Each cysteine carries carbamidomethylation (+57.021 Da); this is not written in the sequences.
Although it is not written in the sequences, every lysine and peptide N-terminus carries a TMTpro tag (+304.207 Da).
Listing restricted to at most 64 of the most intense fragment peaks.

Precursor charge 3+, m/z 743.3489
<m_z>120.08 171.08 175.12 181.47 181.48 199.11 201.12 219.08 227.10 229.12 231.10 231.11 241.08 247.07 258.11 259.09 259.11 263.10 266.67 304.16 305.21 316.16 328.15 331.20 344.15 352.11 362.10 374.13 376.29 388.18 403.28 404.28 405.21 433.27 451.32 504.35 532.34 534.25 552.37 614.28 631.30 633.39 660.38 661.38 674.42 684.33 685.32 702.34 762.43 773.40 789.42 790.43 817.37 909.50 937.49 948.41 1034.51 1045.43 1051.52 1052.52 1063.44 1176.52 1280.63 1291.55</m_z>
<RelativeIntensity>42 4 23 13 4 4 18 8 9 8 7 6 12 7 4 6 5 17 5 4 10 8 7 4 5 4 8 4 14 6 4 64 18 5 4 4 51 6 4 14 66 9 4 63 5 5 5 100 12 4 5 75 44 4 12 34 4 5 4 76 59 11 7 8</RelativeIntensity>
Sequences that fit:
  VQEEFDIDMDAPETER (prob. 99%)
Precursor error: -1.2 ppm; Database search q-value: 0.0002; Order taken from the database: none
Ions assigned:
120.08,immonium F
175.12,y1
199.11,int. PE-28
201.12,int. DI-28
219.08,int. DM-28
227.10,int. PE
229.12,int. DI
231.10,int. ET
241.08,int. EE-18
247.07,int. DM
258.11,int. QE
259.09,int. EE
263.10,int. FD
304.16,y2
305.21,cleaved tag
316.16,y5^2
328.15,int. PET
344.15,int. DID
362.10,int. DMD
376.29,a1
388.18,y3-17
404.28,b1
405.21,y3
504.35,a2
532.34,b2
534.25,y4
614.28,y5-17
631.30,y5
633.39,a3
661.38,b3
684.33,y6-18
685.32,y6-17
702.34,y6
762.43,a4
773.40,b4-17
790.43,b4
817.37,y7
909.50,a5
937.49,b5
948.41,y8
1034.51,b6-18
1045.43,y9-18
1052.52,b6
1063.44,y9
1176.52,y10
1280.63,b8
1291.55,y11

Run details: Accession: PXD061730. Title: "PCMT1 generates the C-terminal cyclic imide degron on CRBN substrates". Species listed for the study: Homo sapiens and Mus musculus. The enzyme used for digestion was trypsin. The fragmentation method was HCD, and the measurements were made on Orbitrap Eclipse.